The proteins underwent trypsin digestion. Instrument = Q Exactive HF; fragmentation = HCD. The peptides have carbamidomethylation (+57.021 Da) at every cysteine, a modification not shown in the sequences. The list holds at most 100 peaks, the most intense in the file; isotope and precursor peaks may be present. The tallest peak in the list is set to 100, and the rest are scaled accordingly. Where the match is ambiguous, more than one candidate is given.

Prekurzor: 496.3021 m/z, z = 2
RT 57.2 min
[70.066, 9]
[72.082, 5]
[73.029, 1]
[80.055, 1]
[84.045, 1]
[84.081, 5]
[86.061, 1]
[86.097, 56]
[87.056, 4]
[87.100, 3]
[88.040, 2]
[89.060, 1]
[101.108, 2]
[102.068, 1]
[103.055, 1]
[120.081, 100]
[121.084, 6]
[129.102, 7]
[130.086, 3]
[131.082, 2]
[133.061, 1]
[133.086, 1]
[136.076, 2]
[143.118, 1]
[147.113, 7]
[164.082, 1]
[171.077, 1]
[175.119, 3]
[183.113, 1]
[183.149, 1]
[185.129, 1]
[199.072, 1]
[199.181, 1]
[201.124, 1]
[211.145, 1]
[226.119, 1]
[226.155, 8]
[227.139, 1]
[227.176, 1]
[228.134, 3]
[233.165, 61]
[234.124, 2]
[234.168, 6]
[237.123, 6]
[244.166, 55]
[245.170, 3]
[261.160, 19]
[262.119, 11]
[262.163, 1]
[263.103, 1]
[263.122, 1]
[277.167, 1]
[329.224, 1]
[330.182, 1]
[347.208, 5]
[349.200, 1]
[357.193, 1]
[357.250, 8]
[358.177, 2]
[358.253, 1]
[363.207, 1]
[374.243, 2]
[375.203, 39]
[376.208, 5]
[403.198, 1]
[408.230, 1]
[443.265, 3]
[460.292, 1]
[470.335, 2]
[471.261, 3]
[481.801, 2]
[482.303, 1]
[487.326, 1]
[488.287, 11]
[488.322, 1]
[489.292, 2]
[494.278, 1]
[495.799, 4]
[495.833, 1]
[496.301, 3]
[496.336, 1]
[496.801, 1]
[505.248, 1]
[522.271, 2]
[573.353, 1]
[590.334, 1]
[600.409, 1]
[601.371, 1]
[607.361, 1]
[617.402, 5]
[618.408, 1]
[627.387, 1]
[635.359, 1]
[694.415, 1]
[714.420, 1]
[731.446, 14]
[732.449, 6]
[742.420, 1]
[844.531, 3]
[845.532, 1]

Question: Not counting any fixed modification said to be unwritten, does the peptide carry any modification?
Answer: No, none.

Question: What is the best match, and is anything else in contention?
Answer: FLNFLIPK
Posterior probability: 0.99

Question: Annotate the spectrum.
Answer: [(70.066, "Imm-P"), (84.081, "Imm-K-NH3"), (86.097, "Imm-L/I"), (87.056, "Imm-N"), (87.100, "Imm-L/I M+1"), (101.108, "Imm-K"), (120.081, "Imm-F"), (121.084, "Imm-F M+1"), (129.102, "y1-H2O"), (130.086, "y1-NH3"), (147.113, "y1"), (183.149, "internal IP-CO"), (199.181, "internal LI-CO"), (211.145, "internal IP"), (226.155, "y2-H2O"), (227.139, "y2-NH3"), (227.176, "internal LI"), (228.134, "internal LN"), (233.165, "a2"), (234.124, "internal NF-CO"), (234.168, "a2 M+1"), (244.166, "y2"), (245.170, "y2 M+1"), (261.160, "b2"), (262.119, "internal NF"), (262.163, "b2 M+1"), (263.122, "internal NF M+1"), (347.208, "a3"), (357.193, "b3-H2O"), (357.250, "y3"), (358.177, "b3-NH3"), (358.253, "y3 M+1"), (374.243, "internal FLI"), (375.203, "b3"), (376.208, "b3 M+1"), (470.335, "y4"), (488.287, "internal LNFL"), (489.292, "internal LNFL M+1"), (494.278, "a4"), (496.301, "prec²⁺"), (496.801, "prec²⁺ M+1"), (505.248, "b4-NH3"), (522.271, "b4"), (607.361, "a5"), (617.402, "y5"), (618.408, "y5 M+1"), (635.359, "b5"), (714.420, "y6-NH3"), (731.446, "y6"), (732.449, "y6 M+1"), (844.531, "y7"), (845.532, "y7 M+1")]